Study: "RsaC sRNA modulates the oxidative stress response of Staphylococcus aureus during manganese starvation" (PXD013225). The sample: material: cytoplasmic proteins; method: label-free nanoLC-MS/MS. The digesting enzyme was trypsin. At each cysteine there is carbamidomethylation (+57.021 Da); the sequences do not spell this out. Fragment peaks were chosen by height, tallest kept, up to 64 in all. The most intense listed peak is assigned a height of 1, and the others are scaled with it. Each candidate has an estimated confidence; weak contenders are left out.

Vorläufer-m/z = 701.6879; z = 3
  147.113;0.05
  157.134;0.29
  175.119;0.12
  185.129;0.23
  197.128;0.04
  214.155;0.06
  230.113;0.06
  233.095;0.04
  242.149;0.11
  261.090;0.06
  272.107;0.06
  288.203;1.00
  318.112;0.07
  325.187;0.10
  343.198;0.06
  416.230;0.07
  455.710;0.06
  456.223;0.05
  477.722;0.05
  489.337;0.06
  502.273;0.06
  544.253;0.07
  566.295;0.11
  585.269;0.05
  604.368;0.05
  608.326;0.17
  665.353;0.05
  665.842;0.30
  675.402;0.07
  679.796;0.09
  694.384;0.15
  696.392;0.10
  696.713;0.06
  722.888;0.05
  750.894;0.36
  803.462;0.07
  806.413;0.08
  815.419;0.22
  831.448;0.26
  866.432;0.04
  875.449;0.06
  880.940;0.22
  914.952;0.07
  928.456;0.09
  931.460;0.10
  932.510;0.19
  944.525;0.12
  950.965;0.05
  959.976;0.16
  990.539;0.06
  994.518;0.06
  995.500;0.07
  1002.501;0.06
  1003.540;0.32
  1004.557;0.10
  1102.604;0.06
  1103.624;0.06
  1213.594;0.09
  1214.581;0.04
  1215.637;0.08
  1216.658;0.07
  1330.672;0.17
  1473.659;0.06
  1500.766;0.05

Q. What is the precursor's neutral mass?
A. A neutral mass of 2102.042 Da follows from (m/z − 1.00728) × 3.

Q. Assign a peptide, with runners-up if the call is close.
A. LAGTMEGLN(deam)GDVIHKYDIR (confidence 0.99)

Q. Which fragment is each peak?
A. {"y2": 288.20, "y13++": 750.89, "y11++": 665.84, "a2": 157.13, "y6": 831.45, "b2": 185.13, "y14++": 815.42, "y15++": 880.94, "y11": 1330.67, "y10++": 608.33, "y17++": 959.98, "y5": 694.38, "y1": 175.12, "y7": 944.53, "y4": 566.30, "b3": 242.15, "y16++": 931.46, "b4-H2O": 325.19, "y10": 1215.64, "y14-H2O++": 806.41, "int MEG": 318.11, "int HKYD": 544.25, "y18++": 995.50, "y6++": 416.23, "int ME": 261.09, "b4": 343.20, "a3": 214.16, "int AGT": 230.11, "b5-H2O": 456.22, "b6-H2O": 585.27, "y13": 1500.77, "y17-H2O++": 950.97, "int TM": 233.10}

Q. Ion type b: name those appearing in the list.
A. b2, b3 and b4.